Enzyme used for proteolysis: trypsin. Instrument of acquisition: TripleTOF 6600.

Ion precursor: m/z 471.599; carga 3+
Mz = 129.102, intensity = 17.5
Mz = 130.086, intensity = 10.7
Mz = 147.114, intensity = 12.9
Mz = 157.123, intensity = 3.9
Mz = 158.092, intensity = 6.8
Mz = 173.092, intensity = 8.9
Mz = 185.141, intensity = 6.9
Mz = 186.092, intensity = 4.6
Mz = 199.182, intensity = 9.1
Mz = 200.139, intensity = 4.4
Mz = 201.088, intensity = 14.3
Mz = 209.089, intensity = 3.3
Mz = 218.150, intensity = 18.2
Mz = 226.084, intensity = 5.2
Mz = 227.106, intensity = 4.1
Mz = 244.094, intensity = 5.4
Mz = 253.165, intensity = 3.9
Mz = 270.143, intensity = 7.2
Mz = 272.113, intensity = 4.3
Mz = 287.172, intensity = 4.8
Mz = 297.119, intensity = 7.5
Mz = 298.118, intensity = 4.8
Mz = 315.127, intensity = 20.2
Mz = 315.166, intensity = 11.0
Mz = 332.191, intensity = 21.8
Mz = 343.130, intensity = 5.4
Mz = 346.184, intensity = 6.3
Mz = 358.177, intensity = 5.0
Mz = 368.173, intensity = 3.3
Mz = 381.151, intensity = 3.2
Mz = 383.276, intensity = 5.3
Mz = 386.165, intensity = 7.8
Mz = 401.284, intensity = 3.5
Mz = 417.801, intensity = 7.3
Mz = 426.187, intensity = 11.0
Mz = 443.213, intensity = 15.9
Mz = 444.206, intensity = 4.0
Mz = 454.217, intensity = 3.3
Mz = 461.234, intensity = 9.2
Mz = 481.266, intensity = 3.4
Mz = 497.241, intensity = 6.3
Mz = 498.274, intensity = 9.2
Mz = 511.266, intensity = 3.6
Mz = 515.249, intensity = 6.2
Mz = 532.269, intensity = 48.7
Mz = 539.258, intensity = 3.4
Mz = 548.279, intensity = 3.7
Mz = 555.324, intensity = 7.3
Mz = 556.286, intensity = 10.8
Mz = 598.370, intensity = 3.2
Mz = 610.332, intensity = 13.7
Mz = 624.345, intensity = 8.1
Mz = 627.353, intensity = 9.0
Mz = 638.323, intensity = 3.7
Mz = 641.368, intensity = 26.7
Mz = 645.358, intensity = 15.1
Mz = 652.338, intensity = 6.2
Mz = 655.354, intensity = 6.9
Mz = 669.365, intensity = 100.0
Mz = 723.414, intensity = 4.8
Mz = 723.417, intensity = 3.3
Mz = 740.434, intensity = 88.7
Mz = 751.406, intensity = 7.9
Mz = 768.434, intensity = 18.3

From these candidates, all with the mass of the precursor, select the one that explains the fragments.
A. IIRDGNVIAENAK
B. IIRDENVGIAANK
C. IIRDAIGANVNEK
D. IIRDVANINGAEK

A

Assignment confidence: confident, 99%
Labelled peaks: y1-H2O = 129.102 | y1-NH3 = 130.086 | y1 = 147.114 | int. AE-CO = 173.092 | a2 = 199.182 | y2-H2O = 200.139 | int. AE = 201.088 | y2 = 218.150 | int. EN-H2O = 226.084 | int. EN = 244.094 | int. AEN-H2O = 297.119 | int. AEN = 315.127 | y3-NH3 = 315.166 | y3 = 332.191 | b3 = 383.276 | int. DGNV = 386.165 | y4-NH3 = 444.206 | y4 = 461.234 | y5-NH3 = 515.249 | y5 = 532.269 | b5 = 555.324 | a6 = 641.368 | y6 = 645.358 | b6-NH3 = 652.338 | b6 = 669.365 | b7-NH3 = 751.406 | b7 = 768.434